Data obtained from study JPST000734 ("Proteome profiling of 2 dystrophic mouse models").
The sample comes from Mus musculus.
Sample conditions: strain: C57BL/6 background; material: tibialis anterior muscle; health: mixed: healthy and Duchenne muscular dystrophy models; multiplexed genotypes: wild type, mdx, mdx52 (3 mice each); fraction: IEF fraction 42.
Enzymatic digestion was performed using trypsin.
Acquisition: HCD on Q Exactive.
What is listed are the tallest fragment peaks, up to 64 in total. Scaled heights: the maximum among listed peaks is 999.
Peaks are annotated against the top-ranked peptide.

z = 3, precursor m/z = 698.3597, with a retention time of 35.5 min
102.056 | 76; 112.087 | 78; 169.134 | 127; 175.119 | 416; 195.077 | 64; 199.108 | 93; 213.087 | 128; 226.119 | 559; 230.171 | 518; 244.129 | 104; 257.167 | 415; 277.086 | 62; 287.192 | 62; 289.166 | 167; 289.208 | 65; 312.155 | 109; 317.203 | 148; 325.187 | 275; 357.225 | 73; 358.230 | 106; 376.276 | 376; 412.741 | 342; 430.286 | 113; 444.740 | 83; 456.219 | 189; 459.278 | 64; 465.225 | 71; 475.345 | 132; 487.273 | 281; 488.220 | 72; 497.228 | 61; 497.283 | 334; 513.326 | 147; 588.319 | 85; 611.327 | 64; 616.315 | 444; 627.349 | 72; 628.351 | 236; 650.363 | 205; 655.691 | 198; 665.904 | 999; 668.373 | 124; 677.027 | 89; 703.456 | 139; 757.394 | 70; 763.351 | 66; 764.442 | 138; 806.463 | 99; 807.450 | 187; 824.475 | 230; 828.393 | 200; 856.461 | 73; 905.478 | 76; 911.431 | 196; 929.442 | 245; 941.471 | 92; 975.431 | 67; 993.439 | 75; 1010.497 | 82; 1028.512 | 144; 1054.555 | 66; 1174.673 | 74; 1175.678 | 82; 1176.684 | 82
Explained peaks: intact tag at 230.171 | b4 at 616.315 | y1 at 175.119 | y4-CH4SO++ at 257.167 | y7-CH4SO++ at 412.741 | b3 at 487.273 | b7-CH4SO at 929.442 | y5-CH4SO at 628.351 | y7-CH4SO at 824.475 | b6-CH4SO at 828.393 | y4++ at 289.166 | y4-CH4SO at 513.326 | b8-CH4SO at 1028.512 | b2 at 358.230 | p-CH4SO+++ at 677.027 | a4 at 588.319 | y7++ at 444.740 | R-NH3 immonium at 112.087 | E immonium at 102.056 | b7 at 993.439 | b7-H2O at 975.431 | b5 at 763.351 | a3 at 459.278 | b1 at 287.192
Peptide: [TMT6plex]-GAEEM[Oxidation]ETVIPVDVM[Oxidation]RR
ID confidence: almost certain
Theoretical neutral mass: 2092.0496 Da; Bond coverage: 9 of 15; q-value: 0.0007; Protein: Parkinson disease protein 7 homolog (Park7, Q99LX0); Taxon: Mus musculus